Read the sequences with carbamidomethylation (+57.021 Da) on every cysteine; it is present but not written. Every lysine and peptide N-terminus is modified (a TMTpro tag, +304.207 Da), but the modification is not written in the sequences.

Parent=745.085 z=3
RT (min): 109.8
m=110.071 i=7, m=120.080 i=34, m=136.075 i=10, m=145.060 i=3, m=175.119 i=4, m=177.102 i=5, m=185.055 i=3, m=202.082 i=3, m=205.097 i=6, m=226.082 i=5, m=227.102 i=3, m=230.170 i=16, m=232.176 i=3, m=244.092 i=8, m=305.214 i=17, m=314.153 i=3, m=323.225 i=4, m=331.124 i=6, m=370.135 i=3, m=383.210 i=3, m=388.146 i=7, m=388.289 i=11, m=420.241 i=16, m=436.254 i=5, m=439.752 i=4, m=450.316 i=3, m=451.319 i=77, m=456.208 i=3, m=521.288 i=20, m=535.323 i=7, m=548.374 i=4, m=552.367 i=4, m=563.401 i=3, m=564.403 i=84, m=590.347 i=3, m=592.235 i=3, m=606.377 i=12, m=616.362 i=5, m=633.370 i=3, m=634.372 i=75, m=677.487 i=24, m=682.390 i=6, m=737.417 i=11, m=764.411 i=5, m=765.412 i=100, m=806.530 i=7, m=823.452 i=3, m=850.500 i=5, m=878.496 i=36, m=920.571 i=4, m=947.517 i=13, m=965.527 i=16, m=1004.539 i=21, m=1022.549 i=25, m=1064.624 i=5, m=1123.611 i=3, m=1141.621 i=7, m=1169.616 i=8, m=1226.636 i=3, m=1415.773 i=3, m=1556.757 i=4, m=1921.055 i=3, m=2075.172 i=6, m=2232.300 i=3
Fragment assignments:
| m/z | ion |
|---|---|
| 120.080 | Imm-F |
| 145.060 | int(SG) |
| 177.102 | int(GF-CO) |
| 202.082 | int(SN) |
| 205.097 | int(GF) |
| 226.082 | int(NE-H2O) |
| 244.092 | int(NE) |
| 305.214 | cleaved tag |
| 331.124 | int(SNE) |
| 388.146 | int(GSNE) |
| 420.241 | b1 |
| 451.319 | y1 |
| 521.288 | b2 |
| 564.403 | y2 |
| 606.377 | a3 |
| 616.362 | b3-H2O |
| 634.372 | b3 |
| 677.487 | y3 |
| 737.417 | a4 |
| 765.412 | b4 |
| 806.530 | y4 |
| 850.500 | a5 |
| 878.496 | b5 |
| 920.571 | y5 |
| 947.517 | b6-H2O |
| 965.527 | b6 |
| 1004.539 | b7-H2O |
| 1022.549 | b7 |
| 1064.624 | y7 |
| 1141.621 | a8 |
| 1169.616 | b8 |
| 1226.636 | b9 |
| 1556.757 | b12 |
Shortlist:
#1 DTLMLSGFGSNEILK | confident
Mods: only the fixed ones
Formula: C87[13C]14H167N19[15N]4O30S
Theoretical neutral mass: 2232.2321 Da
Matched intensity: 82%
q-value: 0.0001
Order not shown by the fragments: none

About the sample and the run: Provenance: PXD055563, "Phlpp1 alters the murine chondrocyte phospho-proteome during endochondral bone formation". The sample derives from Mus musculus. Sample details: material: chondrocytes; extract: total protein (unenriched); fraction: 10. The digestion used trypsin. MS/MS acquired on Orbitrap Fusion Lumos.